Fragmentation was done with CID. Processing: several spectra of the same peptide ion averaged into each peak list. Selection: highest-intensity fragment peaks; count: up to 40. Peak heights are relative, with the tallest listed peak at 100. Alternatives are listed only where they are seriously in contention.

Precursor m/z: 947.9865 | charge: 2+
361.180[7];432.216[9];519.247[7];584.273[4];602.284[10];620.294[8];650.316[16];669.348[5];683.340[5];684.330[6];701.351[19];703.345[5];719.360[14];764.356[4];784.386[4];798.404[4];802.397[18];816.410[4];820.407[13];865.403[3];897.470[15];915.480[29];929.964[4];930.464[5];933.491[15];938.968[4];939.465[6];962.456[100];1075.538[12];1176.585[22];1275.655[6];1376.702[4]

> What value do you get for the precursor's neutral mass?
From (m/z − 1.00728) × 2 we get 1893.958 Da.

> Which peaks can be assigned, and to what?
ion	m/z
y6	650.316
y7	764.356
y8	865.403
y9	962.456
y10	1075.538
y11	1176.585
y12	1275.655
y13	1376.702
b3	361.180
b4	432.216
b5	519.247
b6	620.294
b7	719.360
b8	820.407
b9	933.491
b6-H2O	602.284
b7-H2O	701.351
b8-H2O	802.397
b9-H2O	915.480
precursor-H2O^2+	938.968
precursor-NH3^2+	939.465

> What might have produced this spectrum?
FVNASTVTIPTNPSSGFR 99%

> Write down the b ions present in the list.
b3, b4, b5, b6, b7, b8 and b9.

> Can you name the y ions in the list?
y6, y7, y8, y9, y10, y11, y12 and y13.

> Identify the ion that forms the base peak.
Ion y9 is the peak at m/z 962.456: the last 9 residues (PTNPSSGFR), charge 1+.

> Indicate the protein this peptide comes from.
Methionine S-methyltransferase (MMT1, Q8W519), residues 802 to 819.